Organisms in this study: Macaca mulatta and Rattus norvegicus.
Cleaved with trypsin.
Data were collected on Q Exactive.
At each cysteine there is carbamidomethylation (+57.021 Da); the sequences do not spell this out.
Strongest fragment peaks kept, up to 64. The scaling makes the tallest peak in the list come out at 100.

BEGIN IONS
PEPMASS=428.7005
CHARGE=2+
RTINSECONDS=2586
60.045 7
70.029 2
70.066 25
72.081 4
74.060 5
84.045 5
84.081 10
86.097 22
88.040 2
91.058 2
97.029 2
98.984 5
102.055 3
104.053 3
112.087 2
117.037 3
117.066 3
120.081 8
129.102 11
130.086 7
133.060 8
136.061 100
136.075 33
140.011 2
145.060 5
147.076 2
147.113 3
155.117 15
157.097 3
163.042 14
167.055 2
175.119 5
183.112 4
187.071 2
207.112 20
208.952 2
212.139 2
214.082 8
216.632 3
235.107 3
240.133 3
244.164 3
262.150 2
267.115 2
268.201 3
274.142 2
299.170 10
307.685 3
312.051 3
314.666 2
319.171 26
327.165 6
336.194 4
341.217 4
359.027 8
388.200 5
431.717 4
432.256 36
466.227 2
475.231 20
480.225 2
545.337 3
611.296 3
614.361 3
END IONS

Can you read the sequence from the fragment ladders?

For precursor m/z 428.7005 and charge 2+: neutral mass 855.386 Da.

y ladder as read from the C-terminus, with water plus a proton (19.018) as the base:
y1 175.119: +156.101 = R
y2 262.150: +87.031 = S
y3 319.171: +57.021 = G
y4 432.256: +113.085 = L/I
y5 545.337: +113.081 = L/I
Beyond the last y ion, up to the whole peptide (MH+): 311.06 = a gap of unknown composition

Result: [gap 311.06]LLGSR, incomplete where a mass is shown. L = Leu or Ile.

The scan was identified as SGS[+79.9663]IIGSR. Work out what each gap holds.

SGS[+79.9663] accounts for the 311.06 gap (calc. 311.052).
The peptide's calculated mass is 855.385 Da.

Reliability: 0.99
What each peak is: 432.256: y4, 319.171: y3, 86.097: immonium L/I, 214.082: b3-H3PO4, 60.045: a1, 327.165: b4-H3PO4, 175.119: y1, 145.060: b2, 336.194: y7-H3PO4^2, 545.337: y5, 614.361: y6-H3PO4, 117.066: a2, 216.632: y4^2, 307.685: y6-H3PO4^2, 112.087: immonium R-NH3, 262.150: y2